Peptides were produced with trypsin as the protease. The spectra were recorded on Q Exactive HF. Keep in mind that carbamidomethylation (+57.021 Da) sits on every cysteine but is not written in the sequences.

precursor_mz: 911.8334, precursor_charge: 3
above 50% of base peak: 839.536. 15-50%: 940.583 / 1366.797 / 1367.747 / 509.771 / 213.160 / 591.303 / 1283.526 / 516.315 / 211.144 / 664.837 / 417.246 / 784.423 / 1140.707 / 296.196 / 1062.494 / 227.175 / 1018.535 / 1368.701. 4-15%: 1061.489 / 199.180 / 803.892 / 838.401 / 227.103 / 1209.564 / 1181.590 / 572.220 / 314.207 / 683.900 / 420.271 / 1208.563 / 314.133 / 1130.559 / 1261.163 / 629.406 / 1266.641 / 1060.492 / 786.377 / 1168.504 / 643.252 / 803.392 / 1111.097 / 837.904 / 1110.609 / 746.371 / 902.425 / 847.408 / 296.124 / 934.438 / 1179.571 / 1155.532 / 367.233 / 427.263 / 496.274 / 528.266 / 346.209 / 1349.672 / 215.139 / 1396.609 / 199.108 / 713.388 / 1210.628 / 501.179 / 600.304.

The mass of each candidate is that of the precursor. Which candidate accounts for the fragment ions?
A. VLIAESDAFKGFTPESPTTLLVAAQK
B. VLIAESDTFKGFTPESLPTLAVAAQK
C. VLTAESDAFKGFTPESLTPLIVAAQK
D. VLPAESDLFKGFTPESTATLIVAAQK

Answer C: VLTAESDAFKGFTPESLTPLIVAAQK. The b and y ions that match come to 6 for A, 6 for B, 16 for C and 6 for D.

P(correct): 90%
Marked peaks:
internal TP 199.108
internal LI-CO 199.180
internal PL 211.144
b2 213.160
internal LT 215.139
internal PE 227.103
internal LI 227.175
internal PES-H2O 296.124
b3-H2O 296.196
internal PES 314.133
b3 314.207
y3 346.209
b4-H2O 367.233
y4 417.246
y8^2+ 420.271
b5-H2O 496.274
y5 516.315
internal PESLT 528.266
y6 629.406
y13^2+ 683.900
y8 839.536
y9 940.583
y21^2+ 1110.609
y11 1140.707
y23^2+ 1210.628
y24^2+ 1261.163
b12 1266.641
b13-H2O 1349.672
y13 1366.797